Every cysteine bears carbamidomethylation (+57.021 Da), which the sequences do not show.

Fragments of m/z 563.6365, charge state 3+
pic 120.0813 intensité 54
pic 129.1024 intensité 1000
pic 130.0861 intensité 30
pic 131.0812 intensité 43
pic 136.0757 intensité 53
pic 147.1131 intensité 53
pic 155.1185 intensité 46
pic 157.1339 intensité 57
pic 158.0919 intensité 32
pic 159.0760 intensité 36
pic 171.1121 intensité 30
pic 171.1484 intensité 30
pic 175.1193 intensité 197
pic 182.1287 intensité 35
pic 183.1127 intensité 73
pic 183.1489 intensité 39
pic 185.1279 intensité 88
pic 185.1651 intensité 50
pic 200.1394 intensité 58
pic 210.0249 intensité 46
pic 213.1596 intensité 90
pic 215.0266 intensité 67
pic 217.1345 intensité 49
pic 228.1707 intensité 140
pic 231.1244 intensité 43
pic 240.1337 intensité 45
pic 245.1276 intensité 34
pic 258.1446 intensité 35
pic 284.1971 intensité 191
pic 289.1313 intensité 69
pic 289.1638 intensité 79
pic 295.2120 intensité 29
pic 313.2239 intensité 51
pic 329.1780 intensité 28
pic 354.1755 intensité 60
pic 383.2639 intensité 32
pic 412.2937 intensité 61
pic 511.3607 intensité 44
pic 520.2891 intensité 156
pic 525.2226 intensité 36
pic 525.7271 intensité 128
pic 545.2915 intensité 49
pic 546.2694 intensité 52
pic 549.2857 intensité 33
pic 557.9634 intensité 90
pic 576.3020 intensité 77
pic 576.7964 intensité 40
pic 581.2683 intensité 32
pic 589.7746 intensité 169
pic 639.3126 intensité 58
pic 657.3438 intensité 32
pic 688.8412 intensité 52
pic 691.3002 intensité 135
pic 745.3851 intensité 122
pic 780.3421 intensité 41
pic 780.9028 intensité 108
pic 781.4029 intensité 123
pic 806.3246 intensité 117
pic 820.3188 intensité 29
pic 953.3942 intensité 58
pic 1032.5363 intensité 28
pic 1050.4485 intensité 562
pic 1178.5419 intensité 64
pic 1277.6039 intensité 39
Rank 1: KAIVVKPFDEGSENR 99%
Modifications: none
Elemental formula: C74H121N21O24
Mass error: -1.0 ppm
Matched intensity: 59%
Bonds covered: 11 of 14
Order taken from the database: E10-E13
Annotated peaks: 120.0813 is imm(F), 157.1339 is internal AI-CO, 158.0919 is y1-NH3, 175.1193 is y1, 182.1287 is b2-H2O, 183.1127 is b2-NH3, 185.1279 is internal AI, 185.1651 is internal IV-CO, 200.1394 is b2, 213.1596 is internal IV, 217.1345 is internal PF-CO, 228.1707 is internal VK, 245.1276 is internal PF, 284.1971 is internal AIV, 289.1638 is y2, 295.2120 is b3-H2O, 313.2239 is b3, 383.2639 is internal AIVV, 412.2937 is b4, 511.3607 is b5, 525.7271 is y9(2+), 557.9634 is p-NH3(3+), 581.2683 is y10-NH3(2+), 589.7746 is y10(2+), 639.3126 is y11(2+), 688.8412 is y12(2+), 691.3002 is y6, 745.3851 is y13(2+), 780.9028 is y14(2+), 781.4029 is y14(2+) M+1, 806.3246 is y7, 953.3942 is y8, 1050.4485 is y9, 1178.5419 is y10, 1277.6039 is y11

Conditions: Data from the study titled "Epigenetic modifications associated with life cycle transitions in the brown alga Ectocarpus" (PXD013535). The sample was prepared from Ectocarpus siliculosus. Sample conditions: strain: Ec32; material: histones from isolated nuclei; extract: acid-extracted histones, SDS-PAGE gel band, protease digest. Protease for the digest: trypsin. Instrument: Q Exactive HF-X (fragmentation by HCD).